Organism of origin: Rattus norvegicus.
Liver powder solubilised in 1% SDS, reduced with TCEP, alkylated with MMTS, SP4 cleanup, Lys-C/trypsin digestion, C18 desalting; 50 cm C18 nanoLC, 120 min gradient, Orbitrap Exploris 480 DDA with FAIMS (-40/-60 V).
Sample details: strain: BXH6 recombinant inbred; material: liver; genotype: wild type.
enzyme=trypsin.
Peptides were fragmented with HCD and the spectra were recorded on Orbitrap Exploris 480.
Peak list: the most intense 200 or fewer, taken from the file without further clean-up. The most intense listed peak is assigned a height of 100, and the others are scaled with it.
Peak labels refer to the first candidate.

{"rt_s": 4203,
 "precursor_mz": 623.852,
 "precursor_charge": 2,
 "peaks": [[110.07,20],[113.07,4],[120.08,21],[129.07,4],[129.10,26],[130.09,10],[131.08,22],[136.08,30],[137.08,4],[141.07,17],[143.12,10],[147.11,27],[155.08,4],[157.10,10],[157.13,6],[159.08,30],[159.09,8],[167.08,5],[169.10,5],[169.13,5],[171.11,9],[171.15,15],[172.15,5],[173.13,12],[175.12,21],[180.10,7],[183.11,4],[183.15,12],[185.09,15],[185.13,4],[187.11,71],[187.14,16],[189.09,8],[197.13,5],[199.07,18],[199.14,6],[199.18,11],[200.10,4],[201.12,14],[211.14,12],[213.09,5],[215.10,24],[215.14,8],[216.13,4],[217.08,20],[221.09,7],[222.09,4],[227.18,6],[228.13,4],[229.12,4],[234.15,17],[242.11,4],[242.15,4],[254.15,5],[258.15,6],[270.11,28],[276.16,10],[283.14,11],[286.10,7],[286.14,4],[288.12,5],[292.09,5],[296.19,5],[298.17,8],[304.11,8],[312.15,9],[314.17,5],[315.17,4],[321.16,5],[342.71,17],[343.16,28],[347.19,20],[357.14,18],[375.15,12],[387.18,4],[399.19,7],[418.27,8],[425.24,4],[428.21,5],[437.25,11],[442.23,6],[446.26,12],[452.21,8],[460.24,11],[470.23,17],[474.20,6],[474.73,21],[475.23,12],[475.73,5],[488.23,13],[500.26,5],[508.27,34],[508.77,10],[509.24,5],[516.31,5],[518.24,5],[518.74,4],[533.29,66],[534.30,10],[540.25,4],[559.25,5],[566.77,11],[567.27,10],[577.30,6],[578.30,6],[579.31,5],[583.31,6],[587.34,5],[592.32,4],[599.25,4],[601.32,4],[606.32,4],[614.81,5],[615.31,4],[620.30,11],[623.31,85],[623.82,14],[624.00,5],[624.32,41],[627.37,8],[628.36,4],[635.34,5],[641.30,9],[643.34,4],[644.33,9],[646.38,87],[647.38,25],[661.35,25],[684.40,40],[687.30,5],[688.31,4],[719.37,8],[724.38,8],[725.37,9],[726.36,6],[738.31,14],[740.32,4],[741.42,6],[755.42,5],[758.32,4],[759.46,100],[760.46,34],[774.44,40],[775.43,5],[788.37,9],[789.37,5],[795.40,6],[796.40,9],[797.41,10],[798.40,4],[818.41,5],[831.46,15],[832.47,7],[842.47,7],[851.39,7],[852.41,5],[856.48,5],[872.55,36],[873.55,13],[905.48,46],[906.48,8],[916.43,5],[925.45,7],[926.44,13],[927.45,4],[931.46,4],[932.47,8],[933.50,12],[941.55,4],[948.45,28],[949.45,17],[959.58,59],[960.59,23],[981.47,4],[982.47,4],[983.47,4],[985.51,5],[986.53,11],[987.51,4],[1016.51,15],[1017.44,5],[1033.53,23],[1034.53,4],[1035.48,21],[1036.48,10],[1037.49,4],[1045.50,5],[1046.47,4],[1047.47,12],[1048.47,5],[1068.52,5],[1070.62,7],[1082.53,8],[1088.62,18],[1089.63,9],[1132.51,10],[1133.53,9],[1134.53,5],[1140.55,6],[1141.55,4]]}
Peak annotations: {"759.46": "y(7)+", "646.38": "y(6)+", "533.29": "y(5)+", "959.58": "y(9)+", "872.55": "y(8)+", "760.46": "y(7)+ iso1", "159.08": "b(2)+", "270.11": "b(3)-H2O+", "147.11": "y(1)+", "129.10": "y(1)-H2O+", "647.38": "y(6)+ iso1", "960.59": "y(9)+ iso1", "131.08": "a(2)+", "347.19": "y(3)+", "357.14": "b(4)-H2O+", "1088.62": "y(10)+", "470.23": "b(5)-H2O+", "141.07": "b(2)-H2O+", "488.23": "b(5)+", "873.55": "y(8)+ iso1", "375.15": "b(4)+", "446.26": "y(4)+", "460.24": "a(5)+", "534.30": "y(5)+ iso1", "276.16": "y(2)+", "130.09": "y(1)-NH3+", "1089.63": "y(10)+ iso1", "1070.62": "y(10)-H2O+", "258.15": "y(2)-H2O+", "583.31": "b(6)-H2O+", "288.12": "b(3)+", "601.32": "b(6)+"}
Plausible peptides: {"ASESLILSVAEK": 0.99}
Modifications: none
Elemental formula: C54H95N13O20
Monoisotopic mass: 1245.6816 Da
Share of listed intensity explained: 32%
From protein: MIA SH3 domain ER export factor 3 (Mia3, A0ABK0LMS4)
Protein positions: 969-980
Taxon: Rattus norvegicus
Precursor neutral mass: 1245.689 Da
Probably mixed in: DVQMLQDAISK, charge 2, m/z 624.32; its peaks: b(2)+ 215.10, y(2)+ 234.15, b(3)+ 343.16, y(4)+ 418.27, b(4)+ 474.20, y(6)+ 661.35, y(7)+ 774.44, y(8)+ 905.48, y(9)+ 1033.53